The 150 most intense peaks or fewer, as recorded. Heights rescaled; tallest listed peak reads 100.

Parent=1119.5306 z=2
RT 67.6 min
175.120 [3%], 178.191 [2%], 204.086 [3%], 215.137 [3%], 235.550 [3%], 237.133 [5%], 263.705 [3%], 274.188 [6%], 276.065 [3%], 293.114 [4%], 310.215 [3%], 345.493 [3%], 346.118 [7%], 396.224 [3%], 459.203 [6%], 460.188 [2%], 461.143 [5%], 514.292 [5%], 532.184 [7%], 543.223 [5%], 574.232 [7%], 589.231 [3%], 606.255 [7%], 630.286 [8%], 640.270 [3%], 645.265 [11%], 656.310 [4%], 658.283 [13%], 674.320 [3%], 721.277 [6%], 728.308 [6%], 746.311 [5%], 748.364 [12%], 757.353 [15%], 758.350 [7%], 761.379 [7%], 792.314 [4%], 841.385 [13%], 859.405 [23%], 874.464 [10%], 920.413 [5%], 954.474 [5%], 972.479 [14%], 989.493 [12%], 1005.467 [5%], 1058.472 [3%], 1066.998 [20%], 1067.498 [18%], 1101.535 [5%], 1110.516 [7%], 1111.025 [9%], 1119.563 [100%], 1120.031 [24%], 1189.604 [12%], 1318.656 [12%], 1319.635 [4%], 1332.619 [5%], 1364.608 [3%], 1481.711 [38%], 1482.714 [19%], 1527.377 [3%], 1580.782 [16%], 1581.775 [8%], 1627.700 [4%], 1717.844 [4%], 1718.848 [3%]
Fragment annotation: [(175.120, "y1+"), (274.188, "y2+"), (761.379, "y7+"), (874.464, "y8+"), (989.493, "y9+"), (1189.604, "y11+"), (1318.656, "y12+"), (1481.711, "y13+"), (1580.782, "y14+"), (1717.844, "y15+"), (1005.467, "y17++"), (658.283, "b5+"), (757.353, "b6+"), (920.413, "b7+"), (1364.608, "b11+"), (640.270, "b5-H2O+"), (630.286, "a5+"), (1110.516, "p-H2O++"), (237.133, "int HV"), (293.114, "int YE"), (758.350, "b6+ 13C"), (1111.025, "p-H2O++ 13C"), (1482.714, "y13+ 13C"), (1581.775, "y14+ 13C"), (1718.848, "y15+ 13C")]
Best hit: EVYEHVYETVDISSSPEVR 0.99
Chemical formula: C98H148N24O36 | Monoisotopic mass: 2237.0488 Da | Share of listed intensity explained: 39% | Bonds covered: 11 of 18 | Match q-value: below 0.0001 | From protein: Protein lin-7 homolog C (LIN7C, Q9NUP9) | Location: 52-70 | Protein's organism: Homo sapiens | Observed mass: 2237.047 Da | Residues the ladder does not order: E1-V2, Y3-E4, T9-V10, S13-E17

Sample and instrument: Sample species: Homo sapiens. Sample conditions: material: retinal pigment epithelium, organelle-enriched fraction; clinical group: early AMD (Minnesota Grading System stage 2). For digestion, trypsin was used. The mass spectrometer was Orbitrap Fusion Lumos.